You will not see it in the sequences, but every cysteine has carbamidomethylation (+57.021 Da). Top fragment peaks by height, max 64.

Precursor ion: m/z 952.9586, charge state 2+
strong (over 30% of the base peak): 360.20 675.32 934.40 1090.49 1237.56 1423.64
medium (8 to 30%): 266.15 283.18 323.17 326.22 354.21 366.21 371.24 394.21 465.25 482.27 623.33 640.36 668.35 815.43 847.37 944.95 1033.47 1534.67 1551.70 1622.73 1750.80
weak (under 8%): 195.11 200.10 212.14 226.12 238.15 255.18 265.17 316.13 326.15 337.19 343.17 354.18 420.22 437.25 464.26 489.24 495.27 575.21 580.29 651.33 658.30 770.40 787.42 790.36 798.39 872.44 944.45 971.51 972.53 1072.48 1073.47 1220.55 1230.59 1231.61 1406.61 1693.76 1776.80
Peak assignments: 360.20: y3, 489.24: y4, 675.32: y5, 790.36: y6, 847.37: y7, 934.40: y8, 1033.47: y9, 1090.49: y10, 1237.56: y11, 1423.64: y12, 1551.70: y13, 1622.73: y14, 1693.76: y15, 1750.80: y16, 212.14: b2, 283.18: b3, 354.21: b4, 482.27: b5, 668.35: b6, 815.43: b7, 872.44: b8, 971.51: b9, 1230.59: b12, 343.17: y3-NH3, 658.30: y5-NH3, 1072.48: y10-H2O, 1073.47: y10-NH3, 1220.55: y11-NH3, 1406.61: y12-NH3, 1534.67: y13-NH3, 195.11: b2-NH3, 265.17: b3-H2O, 266.15: b3-NH3, 337.19: b4-NH3, 464.26: b5-H2O, 465.25: b5-NH3, 651.33: b6-NH3, 798.39: b7-NH3, 255.18: a3, 326.22: a4, 640.36: a6, 787.42: a7, 944.45: precursor-NH3^2+, 200.10: AQ internal, 316.13: WE internal, 944.95: precursor-NH3^2+ 13C
First choice: (+26)-KGAAQWFGVSGDWEGQR
Confidence: 90%
Could also be: none
Precursor error: +3.2 ppm; Taxon: Homo sapiens

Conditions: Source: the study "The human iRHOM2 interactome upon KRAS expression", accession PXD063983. Sample organism: Homo sapiens. Protein digestion was performed with trypsin. Acquisition: HCD on Q Exactive.